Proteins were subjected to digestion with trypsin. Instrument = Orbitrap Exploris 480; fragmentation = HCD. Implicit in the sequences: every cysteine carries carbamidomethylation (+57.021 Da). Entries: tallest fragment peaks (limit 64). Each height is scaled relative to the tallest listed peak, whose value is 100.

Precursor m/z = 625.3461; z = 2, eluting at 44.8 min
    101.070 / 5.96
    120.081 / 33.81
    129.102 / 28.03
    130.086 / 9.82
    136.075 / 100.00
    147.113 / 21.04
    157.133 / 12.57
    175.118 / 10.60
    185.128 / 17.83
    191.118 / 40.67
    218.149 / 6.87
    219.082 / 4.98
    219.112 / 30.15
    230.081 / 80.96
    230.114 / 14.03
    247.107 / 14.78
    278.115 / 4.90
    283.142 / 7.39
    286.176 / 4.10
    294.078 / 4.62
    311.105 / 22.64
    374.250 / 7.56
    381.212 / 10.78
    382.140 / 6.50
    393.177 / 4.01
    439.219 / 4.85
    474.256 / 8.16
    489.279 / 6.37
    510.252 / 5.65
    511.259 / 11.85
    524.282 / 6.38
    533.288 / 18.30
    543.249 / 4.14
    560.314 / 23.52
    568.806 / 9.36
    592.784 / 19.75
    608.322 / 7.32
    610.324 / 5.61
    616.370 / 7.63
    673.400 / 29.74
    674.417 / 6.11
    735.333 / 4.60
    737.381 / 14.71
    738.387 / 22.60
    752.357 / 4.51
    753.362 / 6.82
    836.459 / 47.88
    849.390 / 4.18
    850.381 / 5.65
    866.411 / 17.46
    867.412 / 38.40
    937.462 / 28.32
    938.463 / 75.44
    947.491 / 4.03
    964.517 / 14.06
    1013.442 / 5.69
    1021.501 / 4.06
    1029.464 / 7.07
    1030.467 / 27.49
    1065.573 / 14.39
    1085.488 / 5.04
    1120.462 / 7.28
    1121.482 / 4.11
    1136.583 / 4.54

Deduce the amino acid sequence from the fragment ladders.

For the precursor at m/z 625.3461 in charge state 2+, the neutral mass is 1248.678 Da.

y series (read from the C-terminus; start 19.018, water plus a proton):
y1 175.118: +156.100 = R
y3 374.250: +199.132 = perhaps A + K (order unknown)
y4 489.279: +115.029 = D
y5 560.314: +71.035 = A
y6 673.400: +113.086 = L/I
y7 836.459: +163.059 = Y
y8 964.517: +128.058 = Q
y9 1065.573: +101.056 = T
The last y ion falls 184.11 short of MH+, which corresponds to perhaps A + L/I (order unknown)

The b series goes from the N-terminus, and its starting value is a proton (1.007):
b2 185.128: +184.121 = perhaps A + L/I (order unknown)
b3 286.176: +101.048 = T
b ion 947.491: +661.315 = an unread stretch
Last b ion to whole peptide (MH+, less water): 284.18 = perhaps K + R (order unknown)

Given the precursor mass, the b ion at 947.491 and the y ion at 374.250 break bonds that are 71.05 apart: A
Given the precursor mass, the b ion at 947.491 and the y ion at 175.118 break bonds that are 128.08 apart: K

Combined: [gap 184.121]TQYLADAKR. These steps give only the mass of each gap. L = Leu or Ile.

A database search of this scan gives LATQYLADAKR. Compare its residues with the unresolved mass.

184.121 = LA (calculated 184.121)
The peptide's calculated mass is 1248.683 Da.

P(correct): 99%
Assignments:
Imm-Q 101.07
Imm-Y 136.08
a2 157.13
y1 175.12
b2 185.13
b3 286.18
y3 374.25
internal TQY 393.18
y8-17(2+) 474.26
y4 489.28
y9-18(2+) 524.28
y9(2+) 533.29
y5 560.31
y10(2+) 568.81
y6 673.40
y7 836.46
b9 947.49
y8 964.52
y9 1065.57
Probably mixed in: YM(ox)AEGAVEYAK (2+, m/z 624.28): y1 147.11, y2 218.15, b2 311.11, y3 381.21, b3 382.14, y4 510.25, y7 737.38, y9 937.46